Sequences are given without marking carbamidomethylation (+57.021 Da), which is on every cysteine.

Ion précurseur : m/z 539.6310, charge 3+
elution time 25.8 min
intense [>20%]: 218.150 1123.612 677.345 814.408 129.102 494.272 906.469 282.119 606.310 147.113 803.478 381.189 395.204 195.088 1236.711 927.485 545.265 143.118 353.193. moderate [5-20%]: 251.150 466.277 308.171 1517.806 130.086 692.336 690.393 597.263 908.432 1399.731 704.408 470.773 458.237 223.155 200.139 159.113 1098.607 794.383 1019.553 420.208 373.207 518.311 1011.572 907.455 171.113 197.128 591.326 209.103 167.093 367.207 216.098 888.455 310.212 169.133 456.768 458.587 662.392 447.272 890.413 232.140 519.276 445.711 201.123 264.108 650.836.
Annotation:
m/z 147.113: y1+ +K
m/z 218.150: y2+ +A
m/z 167.093: y3++ +D
m/z 420.208: y4+ +S
m/z 519.276: y5+ +V
m/z 606.310: y6+ +S
m/z 677.345: y7+ +A
m/z 814.408: y8+ +H
m/z 927.485: y9+ +L
m/z 1123.612: y11+ +PV
m/z 458.587: y13+++ +HL
m/z 1517.806: y15+ +SG
m/z 381.189: b4+
m/z 494.272: b5+ +L
m/z 591.326: b6+ +P
m/z 690.393: b7+ +V
m/z 803.478: b8+ +L
m/z 470.773: b9++ +H
m/z 1011.572: b10+ +A
m/z 1098.607: b11+ +S
m/z 1399.731: b14+ +VSD
m/z 129.102: y1-H2O+
m/z 130.086: y1-NH3+
m/z 200.139: y2-H2O+
m/z 201.123: y2-NH3+
m/z 159.113: a2+
m/z 353.193: a4+
m/z 466.277: a5+
m/z 169.133: PV-CO internal
m/z 195.088: GH internal
m/z 197.128: PV internal
m/z 209.103: HA internal
m/z 223.155: HL-CO internal
m/z 251.150: HL internal
m/z 264.108: SGH-H2O internal
m/z 282.119: SGH internal
m/z 308.171: GHL internal
m/z 310.212: LPV internal
m/z 395.204: SGHL internal
m/z 447.272: HLPV internal
m/z 518.311: PVLHA internal
First choice: VSGHLPVLHASVSDAK 99%
Modifications: none | Elemental formula: C71H117N21O22 | Matched intensity: 76% | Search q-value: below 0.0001 | Protein match: Vacuolar protein sorting-associated protein (SMACR_09548, A0A8S8ZY54) | Residues: 785-800 | Taxon: Sordaria macrospora | Neutral mass: 1615.871 Da

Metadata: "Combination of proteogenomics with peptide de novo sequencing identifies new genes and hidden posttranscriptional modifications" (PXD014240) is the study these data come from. The specimen is from Sordaria macrospora. Sample details: strain: R19027 (wild type); genotype: wild type; genome: PRJNA391581; material: mycelium; time: 7 days; medium: BMM liquid medium; method: trypsin digestion, pH 8. The digesting enzyme was trypsin.